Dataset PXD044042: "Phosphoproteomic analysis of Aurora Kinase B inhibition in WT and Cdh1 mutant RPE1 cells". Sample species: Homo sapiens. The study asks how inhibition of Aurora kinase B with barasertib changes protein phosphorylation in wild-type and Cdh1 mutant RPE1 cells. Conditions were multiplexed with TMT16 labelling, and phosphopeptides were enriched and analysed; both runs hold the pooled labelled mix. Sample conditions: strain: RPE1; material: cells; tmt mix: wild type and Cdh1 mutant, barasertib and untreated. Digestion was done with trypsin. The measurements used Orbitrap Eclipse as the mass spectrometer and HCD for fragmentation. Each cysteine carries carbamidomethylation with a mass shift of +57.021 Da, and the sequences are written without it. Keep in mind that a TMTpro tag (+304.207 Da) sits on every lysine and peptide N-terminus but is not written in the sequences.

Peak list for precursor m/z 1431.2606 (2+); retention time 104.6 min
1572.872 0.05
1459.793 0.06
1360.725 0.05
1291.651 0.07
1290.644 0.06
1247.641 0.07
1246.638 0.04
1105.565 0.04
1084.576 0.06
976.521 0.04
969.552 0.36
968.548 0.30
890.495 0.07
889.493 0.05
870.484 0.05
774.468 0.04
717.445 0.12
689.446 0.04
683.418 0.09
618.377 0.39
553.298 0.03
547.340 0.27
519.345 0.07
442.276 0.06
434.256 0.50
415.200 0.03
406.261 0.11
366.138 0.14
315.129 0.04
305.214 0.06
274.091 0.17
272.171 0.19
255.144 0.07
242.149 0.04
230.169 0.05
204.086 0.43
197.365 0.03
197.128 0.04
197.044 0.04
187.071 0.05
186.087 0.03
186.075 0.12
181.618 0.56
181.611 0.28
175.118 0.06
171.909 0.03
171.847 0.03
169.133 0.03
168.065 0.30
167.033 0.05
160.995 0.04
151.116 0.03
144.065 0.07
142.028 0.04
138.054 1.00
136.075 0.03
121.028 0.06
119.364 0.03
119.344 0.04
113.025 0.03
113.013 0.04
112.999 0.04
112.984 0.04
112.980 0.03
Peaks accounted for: 434.256 (b(1)) | 618.377 (b(3)) | 969.552 (y(9) iso1) | 968.548 (y(9)) | 547.340 (b(2)) | 272.171 (y(2)) | 717.445 (b(4)) | 406.261 (a(1)) | 683.418 (y(6)) | 519.345 (a(2)) | 255.144 (y(2)-17) | 1291.651 (b(10) iso1) | 442.276 (y(4)) | 305.214 (tag ion) | 1290.644 (b(10)) | 175.118 (y(1)) | 889.493 (b(6)) | 1105.565 (b(8)) | 315.129 (int. EGQ) | 976.521 (b(7)) | 689.446 (a(4)) | 774.468 (b(5)) | 1246.638 (y(11)) | 136.075 (Imm-Y)
Putative peptide: EIAVGDSEGQIVIYDVGEQIAVPR 99%
Mods: only the fixed ones
Chemical formula: C120[13C]7H206N30[15N]2O42
Calculated monoisotopic mass: 2860.5143 Da
Precursor error: -2.7 ppm
Intensity explained: 41%
Protein's organism: Homo sapiens
Order not shown by the fragments: G9-Q10, I11-I13, Y14-D15, V16-E18, Q19-I20, A21-V22